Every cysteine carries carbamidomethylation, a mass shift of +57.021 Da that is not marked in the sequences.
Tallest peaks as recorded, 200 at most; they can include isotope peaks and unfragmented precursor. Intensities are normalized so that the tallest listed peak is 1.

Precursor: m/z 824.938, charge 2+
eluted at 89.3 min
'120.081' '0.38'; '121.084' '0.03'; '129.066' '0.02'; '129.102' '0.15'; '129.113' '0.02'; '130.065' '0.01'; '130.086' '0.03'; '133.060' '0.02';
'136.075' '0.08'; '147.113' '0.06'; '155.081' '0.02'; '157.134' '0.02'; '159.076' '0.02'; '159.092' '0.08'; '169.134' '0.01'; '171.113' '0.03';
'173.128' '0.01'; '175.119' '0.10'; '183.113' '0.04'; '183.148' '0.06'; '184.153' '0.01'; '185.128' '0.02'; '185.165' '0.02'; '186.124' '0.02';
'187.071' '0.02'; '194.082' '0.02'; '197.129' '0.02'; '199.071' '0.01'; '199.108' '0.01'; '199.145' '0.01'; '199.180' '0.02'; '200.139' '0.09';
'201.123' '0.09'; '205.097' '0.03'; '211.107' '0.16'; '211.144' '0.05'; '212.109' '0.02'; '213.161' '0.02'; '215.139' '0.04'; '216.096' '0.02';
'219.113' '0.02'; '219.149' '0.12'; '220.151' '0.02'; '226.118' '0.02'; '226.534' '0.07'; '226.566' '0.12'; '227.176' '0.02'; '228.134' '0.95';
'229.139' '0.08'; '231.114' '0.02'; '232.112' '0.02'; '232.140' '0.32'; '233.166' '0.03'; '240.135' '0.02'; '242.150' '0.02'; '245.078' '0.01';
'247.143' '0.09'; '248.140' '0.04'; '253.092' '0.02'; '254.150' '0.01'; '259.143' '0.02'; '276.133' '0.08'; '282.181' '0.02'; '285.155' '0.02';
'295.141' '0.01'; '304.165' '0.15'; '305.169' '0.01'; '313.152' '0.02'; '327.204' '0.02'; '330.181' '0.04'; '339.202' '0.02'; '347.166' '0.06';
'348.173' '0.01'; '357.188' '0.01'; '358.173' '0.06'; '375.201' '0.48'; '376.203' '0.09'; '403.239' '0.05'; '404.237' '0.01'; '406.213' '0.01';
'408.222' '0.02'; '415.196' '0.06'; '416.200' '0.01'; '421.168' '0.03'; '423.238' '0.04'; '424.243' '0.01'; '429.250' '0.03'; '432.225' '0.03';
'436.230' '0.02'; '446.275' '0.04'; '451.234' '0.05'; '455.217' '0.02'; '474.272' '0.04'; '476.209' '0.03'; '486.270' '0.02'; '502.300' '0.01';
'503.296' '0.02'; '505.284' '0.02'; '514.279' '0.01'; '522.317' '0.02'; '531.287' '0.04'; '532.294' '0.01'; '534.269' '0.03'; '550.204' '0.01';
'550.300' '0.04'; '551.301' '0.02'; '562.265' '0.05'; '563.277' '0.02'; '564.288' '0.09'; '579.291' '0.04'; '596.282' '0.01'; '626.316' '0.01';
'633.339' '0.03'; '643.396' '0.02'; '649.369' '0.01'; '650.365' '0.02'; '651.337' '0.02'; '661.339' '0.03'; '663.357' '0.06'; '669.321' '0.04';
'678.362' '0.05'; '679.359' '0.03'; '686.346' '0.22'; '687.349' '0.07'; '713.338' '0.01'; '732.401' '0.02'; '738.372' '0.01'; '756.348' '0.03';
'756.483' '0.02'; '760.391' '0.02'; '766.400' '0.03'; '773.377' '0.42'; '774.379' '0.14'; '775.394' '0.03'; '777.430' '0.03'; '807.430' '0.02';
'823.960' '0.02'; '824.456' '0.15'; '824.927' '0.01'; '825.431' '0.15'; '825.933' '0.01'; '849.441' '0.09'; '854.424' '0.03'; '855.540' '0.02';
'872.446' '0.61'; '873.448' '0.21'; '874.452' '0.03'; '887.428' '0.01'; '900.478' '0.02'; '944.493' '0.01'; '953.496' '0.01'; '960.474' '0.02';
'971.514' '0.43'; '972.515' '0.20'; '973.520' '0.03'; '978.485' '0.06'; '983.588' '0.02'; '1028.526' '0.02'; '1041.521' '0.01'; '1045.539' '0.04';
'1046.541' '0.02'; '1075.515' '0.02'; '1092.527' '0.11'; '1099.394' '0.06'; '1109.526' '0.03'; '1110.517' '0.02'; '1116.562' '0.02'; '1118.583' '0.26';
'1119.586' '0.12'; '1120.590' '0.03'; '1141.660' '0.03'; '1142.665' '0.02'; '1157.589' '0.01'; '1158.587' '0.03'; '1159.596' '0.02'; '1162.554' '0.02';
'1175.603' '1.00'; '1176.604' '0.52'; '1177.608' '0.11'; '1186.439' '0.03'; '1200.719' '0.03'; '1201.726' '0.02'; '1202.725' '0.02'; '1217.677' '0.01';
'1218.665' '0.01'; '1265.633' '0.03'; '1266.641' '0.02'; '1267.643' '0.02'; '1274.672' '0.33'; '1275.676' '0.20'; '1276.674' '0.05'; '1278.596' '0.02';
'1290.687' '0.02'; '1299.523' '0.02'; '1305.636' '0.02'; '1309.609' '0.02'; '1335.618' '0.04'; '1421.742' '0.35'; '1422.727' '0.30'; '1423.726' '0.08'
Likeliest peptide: VQFVGFVVSPIEDGR
Estimated confidence: confident, 99%
Modified residues: none | Molecular formula: C76H117N19O22 | Cleavages seen: 12 of 14 | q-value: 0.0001 | Protein match: Protein translocase subunit SecD (secD, H9UE72) | Organism: Fervidobacterium pennivorans | Residues whose order the peaks leave open: V1-Q2, P10-I11
Ions assigned:
120.08: immonium F
121.08: immonium F M+1
129.11: immonium R
175.12: y1
183.15: internal PI-28
184.15: internal PI-28 M+1
199.15: internal VV
200.14: a2
205.10: internal GF
211.11: b2-17
211.14: internal PI
212.11: b2-17 M+1
219.15: internal FV-28
220.15: internal FV-28 M+1
228.13: b2
229.14: b2 M+1
232.14: y2
245.08: internal ED
247.14: internal FV
248.14: internal QF-28
276.13: internal QF
304.17: internal FVG
305.17: internal FVG M+1
347.17: y3
348.17: y3 M+1
357.19: b3-18
358.17: b3-17
375.20: b3
376.20: b3 M+1
432.23: internal QFVG
446.28: a4
451.23: internal FVGF
474.27: b4
476.21: y4
503.30: a5
531.29: b5
532.29: b5 M+1
650.37: a6
661.34: b6-17
669.32: y6-17
678.36: b6
679.36: b6 M+1
686.35: y6
687.35: y6 M+1
756.35: y7-17
766.40: y14-18^2+
773.38: y7
774.38: y7 M+1
777.43: b7
872.45: y8
873.45: y8 M+1
874.45: y8 M+2
953.50: y9-18
971.51: y9
972.52: y9 M+1
973.52: y9 M+2
1118.58: y10
1119.59: y10 M+1
1120.59: y10 M+2
1157.59: y11-18
1158.59: y11-17
1159.60: y11-17 M+1
1175.60: y11
1176.60: y11 M+1
1177.61: y11 M+2
1274.67: y12
1275.68: y12 M+1
1276.67: y12 M+2
1421.74: y13
Probably co-isolated: EVSGWNEWVGAFNR (2+), giving y3 436.23, y5 564.29, y6 663.36, y7 849.44, y9 1092.53, y10 1278.60, y11 1335.62

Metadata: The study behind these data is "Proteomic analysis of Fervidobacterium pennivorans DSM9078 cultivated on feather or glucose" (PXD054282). Biological source: Fervidobacterium pennivorans DSM 9078. Recorded for this sample: strain: DSM 9078; genome: CP003260. Digestion enzyme: trypsin. Note that the instrument was Orbitrap Exploris 480.